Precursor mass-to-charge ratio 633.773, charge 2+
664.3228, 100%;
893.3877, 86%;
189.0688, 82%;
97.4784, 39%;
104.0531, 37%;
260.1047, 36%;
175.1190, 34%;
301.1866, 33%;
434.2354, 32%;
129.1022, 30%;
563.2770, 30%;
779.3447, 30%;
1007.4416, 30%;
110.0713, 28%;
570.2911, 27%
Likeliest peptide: MGANNDTEGTTR
Certainty: confident, 99%
Calculated mass: 1265.5306 Da
Matched intensity: 76%
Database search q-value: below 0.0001
Organism: Saccharomyces cerevisiae
Annotation: 104.0531: immonium M, 175.1190: y1, 189.0688: b2, 260.1047: b3, 434.2354: y4, 563.2770: y5, 664.3228: y6, 779.3447: y7, 893.3877: y8, 1007.4416: y9

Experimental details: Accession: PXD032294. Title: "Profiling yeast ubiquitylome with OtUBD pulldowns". The analysed material came from Saccharomyces cerevisiae. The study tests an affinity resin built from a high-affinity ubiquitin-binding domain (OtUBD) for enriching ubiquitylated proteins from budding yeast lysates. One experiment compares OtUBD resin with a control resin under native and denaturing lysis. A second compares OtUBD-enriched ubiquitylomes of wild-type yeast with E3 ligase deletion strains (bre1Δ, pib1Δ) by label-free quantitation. Experimental condition: material: whole cell lysate, affinity pulldown eluate; medium: YPD; time: mid-exponential phase. Proteolysis was carried out with trypsin. Instrument used: Q Exactive.